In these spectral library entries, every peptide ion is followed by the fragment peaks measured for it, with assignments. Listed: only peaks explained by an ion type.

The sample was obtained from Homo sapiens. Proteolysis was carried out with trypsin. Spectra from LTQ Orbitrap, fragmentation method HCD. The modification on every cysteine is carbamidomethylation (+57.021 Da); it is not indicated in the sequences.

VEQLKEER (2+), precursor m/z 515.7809
158.09	8	y1-NH3
175.12	68	y1
201.12	80	a2
214.16	8	internal QL-CO
229.12	44	b2
240.10	12	internal EQ-H2O
240.13	5	internal KE-H2O
242.15	7	internal QL
242.19	8	internal LK
258.11	9	internal EQ
258.14	9	internal KE
281.16	6	y4²⁺
286.15	4	y2-H2O
287.14	4	y2-NH3
304.16	57	y2
357.18	36	b3
392.72	50	y6-H2O²⁺
393.21	64	y6-NH3²⁺
401.72	18	y6²⁺
415.19	5	y3-H2O
433.21	29	y3
457.24	54	y7-H2O²⁺
466.25	51	y7²⁺
470.26	4	b4
507.27	11	prec-NH3²⁺
544.28	5	y4-NH3
561.30	84	y4
657.36	4	y5-NH3
674.38	90	y5
727.40	6	b6
784.43	15	y6-H2O
785.42	32	y6-NH3
802.44	100	y6
913.48	5	y7-H2O
914.46	9	y7-NH3
931.49	37	y7
Estimated probability: 0.99

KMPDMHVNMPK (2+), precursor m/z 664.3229
129.10	86	y1-H2O
130.09	11	y1-NH3
147.11	32	y1
244.16	35	y2
534.76	24	y9²⁺
856.43	16	y7
971.46	16	y8
1068.51	100	y9
Estimated probability: 0.99

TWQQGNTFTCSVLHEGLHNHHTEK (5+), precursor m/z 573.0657
120.08	100	imm(F)
129.10	50	y1-H2O
130.07	11	y2-NH3²⁺
130.09	11	y1-NH3
133.04	13	imm(C(cam))
147.11	23	y1
159.09	12	imm(W)
249.12	15	y4-NH3²⁺
260.14	10	a2
377.20	17	y3
514.26	11	y4
592.28	9	y10-H2O²⁺
599.95	11	y15³⁺
633.64	19	y16³⁺
651.32	18	y5
669.82	30	y11²⁺
682.66	9	y17³⁺
726.36	35	y12²⁺
765.36	19	y6
819.42	35	y14²⁺
819.91	41	y14²⁺ M+1
890.44	12	y15-H2O²⁺
899.43	24	y15²⁺
899.93	30	y15²⁺ M+1
902.44	13	y7
949.96	26	y16²⁺
1072.52	13	y9
Estimated probability: 0.90